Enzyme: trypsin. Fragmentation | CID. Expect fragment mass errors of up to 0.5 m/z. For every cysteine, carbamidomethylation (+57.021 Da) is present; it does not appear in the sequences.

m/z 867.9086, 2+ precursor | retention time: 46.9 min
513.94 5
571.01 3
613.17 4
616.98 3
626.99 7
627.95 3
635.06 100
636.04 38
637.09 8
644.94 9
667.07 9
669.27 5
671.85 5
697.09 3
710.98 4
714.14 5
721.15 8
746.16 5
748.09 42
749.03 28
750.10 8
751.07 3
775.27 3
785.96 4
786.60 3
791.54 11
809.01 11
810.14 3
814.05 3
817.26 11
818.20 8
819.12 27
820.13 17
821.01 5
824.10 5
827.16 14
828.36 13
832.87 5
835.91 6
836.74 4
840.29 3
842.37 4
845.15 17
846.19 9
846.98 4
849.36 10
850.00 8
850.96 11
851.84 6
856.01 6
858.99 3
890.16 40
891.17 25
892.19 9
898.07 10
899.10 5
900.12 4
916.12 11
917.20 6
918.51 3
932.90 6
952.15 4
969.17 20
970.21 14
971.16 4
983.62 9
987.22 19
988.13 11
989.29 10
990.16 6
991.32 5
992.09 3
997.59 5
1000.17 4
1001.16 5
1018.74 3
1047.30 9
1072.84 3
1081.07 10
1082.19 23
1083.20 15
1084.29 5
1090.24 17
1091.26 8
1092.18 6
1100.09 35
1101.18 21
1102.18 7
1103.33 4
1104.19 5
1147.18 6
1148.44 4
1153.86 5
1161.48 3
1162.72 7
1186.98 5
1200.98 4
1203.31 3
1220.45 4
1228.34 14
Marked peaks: 635.06 = y5+, 748.09 = y6+, 819.12 = y7+, 890.16 = y8+, 989.29 = y9+, 1090.24 = y10+, 1203.31 = y11+, 644.94 = b6+, 746.16 = b7+, 845.15 = b8+, 916.12 = b9+, 987.22 = b10+, 513.94 = b5-H2O+, 626.99 = b6-H2O+, 827.16 = b8-H2O+, 969.17 = b10-H2O+, 627.95 = b6-H2O+ M+1, 636.04 = y5+ M+1, 820.13 = y7+ M+1, 846.19 = b8+ M+1, 891.17 = y8+ M+1, 917.20 = b9+ M+1, 970.21 = b10-H2O+ M+1, 988.13 = b10+ M+1, 990.16 = y9+ M+1, 1091.26 = y10+ M+1
Hits:
1) ETDADITVAALPM[Oxidation]DEK, 90%
Mods: oxidation on M13; Precursor neutral mass: 1733.803 Da